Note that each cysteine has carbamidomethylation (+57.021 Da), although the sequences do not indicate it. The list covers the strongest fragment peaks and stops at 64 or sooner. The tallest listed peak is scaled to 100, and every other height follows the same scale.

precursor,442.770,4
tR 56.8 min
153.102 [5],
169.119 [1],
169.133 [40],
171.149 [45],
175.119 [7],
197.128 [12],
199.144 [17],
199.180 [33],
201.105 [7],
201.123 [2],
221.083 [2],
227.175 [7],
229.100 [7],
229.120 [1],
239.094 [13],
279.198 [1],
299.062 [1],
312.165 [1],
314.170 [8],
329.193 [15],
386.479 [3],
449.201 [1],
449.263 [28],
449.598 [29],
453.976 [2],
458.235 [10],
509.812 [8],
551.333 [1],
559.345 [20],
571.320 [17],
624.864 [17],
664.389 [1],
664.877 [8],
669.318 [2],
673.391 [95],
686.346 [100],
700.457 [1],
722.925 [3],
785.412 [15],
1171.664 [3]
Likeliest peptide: LIPVPMVGFKELLRR 90%
Mods: none
Elemental formula: C83H142N22O18S
Share of listed intensity explained: 44%
Protein: Nucleoporin p54 (NUP54, Q7Z3B4)
Residues: 322-336
Stretches of unproven order: G8-E11, L12-R14
Peak labels: [(175.119, "y1 +R"), (279.198, "y4^2 +LLR"), (509.812, "y8^2"), (559.345, "y9^2 +V"), (624.864, "y10^2 +M"), (673.391, "y11^2 +P"), (449.263, "y11^3"), (722.925, "y12^2 +V"), (227.175, "b2 +LI"), (664.389, "y11-18^2"), (664.877, "y11-17^2"), (199.180, "a2"), (449.598, "y11^3 iso1")]

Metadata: Biological source: Homo sapiens. The peptides result from digestion with trypsin. The experiment used HCD for fragmentation.